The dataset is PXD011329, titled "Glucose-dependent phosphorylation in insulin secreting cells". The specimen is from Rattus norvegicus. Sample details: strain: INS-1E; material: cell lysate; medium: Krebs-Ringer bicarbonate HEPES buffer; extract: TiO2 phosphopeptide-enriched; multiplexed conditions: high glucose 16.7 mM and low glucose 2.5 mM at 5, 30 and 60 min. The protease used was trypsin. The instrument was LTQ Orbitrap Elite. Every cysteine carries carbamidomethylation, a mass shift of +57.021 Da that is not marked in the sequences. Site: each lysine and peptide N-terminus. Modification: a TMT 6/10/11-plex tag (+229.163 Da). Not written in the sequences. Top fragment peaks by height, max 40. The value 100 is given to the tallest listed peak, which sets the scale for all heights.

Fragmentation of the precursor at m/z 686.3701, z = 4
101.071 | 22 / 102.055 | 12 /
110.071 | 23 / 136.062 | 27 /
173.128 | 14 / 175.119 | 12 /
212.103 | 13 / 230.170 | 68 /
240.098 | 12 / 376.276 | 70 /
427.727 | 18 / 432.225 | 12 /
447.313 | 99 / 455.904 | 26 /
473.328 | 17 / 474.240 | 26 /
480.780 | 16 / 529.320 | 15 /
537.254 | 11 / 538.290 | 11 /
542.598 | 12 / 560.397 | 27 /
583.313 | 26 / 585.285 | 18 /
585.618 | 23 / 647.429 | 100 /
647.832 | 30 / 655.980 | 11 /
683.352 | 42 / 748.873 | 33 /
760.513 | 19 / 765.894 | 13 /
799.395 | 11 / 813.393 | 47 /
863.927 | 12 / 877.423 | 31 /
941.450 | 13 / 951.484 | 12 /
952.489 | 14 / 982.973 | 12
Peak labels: y1 +K 376.276, y2 +A 447.313, y3 +I 560.397, y4 +S 647.429, y5 +I 760.513, b2 +ED 474.240, b8²⁺ 583.313, b9²⁺ +E 647.832, b9³⁺ 432.225, b10²⁺ +A 683.352, b10³⁺ 455.904, b11²⁺ +M 748.873, b12²⁺ +E 813.393, b12³⁺ 542.598, b13²⁺ +Q 877.423, b13³⁺ 585.285, b14²⁺ +Q 941.450, b15-H2O²⁺ 982.973, immonium Q 101.071, immonium E 102.055, immonium H 110.071, whole tag 230.170, b13³⁺ M+1 585.618
Putative peptide: EDDRVAIHEAMEQQTISIAK
Estimated probability: 0.99
Formula: C111[13C]8H198N30[15N]2O39S
Calculated mass: 2741.4424 Da
Mass error: +3.2 ppm
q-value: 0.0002
Precursor neutral mass: 2741.451 Da
Residues the ladder does not order: E1-D2, D3-H8